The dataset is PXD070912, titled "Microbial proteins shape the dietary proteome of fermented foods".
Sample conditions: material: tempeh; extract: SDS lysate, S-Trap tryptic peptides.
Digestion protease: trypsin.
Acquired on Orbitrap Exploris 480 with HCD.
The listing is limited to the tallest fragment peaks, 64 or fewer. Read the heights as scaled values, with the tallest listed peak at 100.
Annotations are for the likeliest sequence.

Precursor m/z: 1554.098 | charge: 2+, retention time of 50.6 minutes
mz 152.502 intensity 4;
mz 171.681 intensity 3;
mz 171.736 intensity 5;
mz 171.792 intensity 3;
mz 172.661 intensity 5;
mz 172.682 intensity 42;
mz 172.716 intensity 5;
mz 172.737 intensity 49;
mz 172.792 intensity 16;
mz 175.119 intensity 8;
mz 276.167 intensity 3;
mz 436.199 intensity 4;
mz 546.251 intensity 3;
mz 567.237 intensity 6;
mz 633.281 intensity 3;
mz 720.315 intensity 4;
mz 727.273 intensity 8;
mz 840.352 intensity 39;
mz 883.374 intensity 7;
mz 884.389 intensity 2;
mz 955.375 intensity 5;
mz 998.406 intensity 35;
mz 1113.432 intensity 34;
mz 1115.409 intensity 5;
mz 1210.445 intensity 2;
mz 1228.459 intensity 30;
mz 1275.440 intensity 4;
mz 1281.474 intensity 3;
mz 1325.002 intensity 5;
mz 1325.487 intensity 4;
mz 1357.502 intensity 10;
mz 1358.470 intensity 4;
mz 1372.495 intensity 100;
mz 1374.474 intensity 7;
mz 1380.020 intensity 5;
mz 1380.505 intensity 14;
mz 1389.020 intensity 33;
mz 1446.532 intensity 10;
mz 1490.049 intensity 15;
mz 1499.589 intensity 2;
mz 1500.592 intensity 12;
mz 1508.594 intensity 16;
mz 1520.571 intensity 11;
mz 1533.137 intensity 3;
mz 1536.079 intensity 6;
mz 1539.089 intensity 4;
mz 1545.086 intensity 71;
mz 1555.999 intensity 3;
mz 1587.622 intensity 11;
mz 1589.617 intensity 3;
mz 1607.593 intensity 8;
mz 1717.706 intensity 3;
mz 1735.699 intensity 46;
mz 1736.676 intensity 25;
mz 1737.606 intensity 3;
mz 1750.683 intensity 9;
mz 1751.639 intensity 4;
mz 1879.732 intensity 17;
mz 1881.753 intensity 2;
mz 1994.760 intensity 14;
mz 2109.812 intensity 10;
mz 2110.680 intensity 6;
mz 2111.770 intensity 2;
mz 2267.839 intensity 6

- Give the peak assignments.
  1372.50 -> y10, 1545.09 -> p-H2O++, 1735.70 -> b15, 840.35 -> y6, 998.41 -> b9, 1113.43 -> b10, 1389.02 -> y22++, 1228.46 -> b11, 1879.73 -> y14, 1490.05 -> y24++, 1380.51 -> y22-NH3++, 1994.76 -> y15, 1500.59 -> y11, 1587.62 -> y12, 1520.57 -> b13, 1357.50 -> b12, 1446.53 -> y23++, 1750.68 -> y13, 1607.59 -> b14, 175.12 -> y1, 727.27 -> y5, 883.37 -> b8, 2267.84 -> b19, 567.24 -> y4, 1115.41 -> y8, 955.38 -> y7, 1325.00 -> y21++, 1380.02 -> y22-H2O++, 436.20 -> y3, 720.32 -> b7, 1275.44 -> y9, 1717.71 -> b15-H2O, 546.25 -> b5, 1281.47 -> y20++, 276.17 -> y2, 633.28 -> b6, 1210.45 -> b11-H2O

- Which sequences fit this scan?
  KSDQSSSYDDDEYSKPC(cam)C(cam)DLC(cam)MC(cam)TR
Certainty: 99%
Could also be: none close

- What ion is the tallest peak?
  The m/z 1372.495 peak is y10, meaning the last 10 residues (PCCDLCMCTR), charge 1+.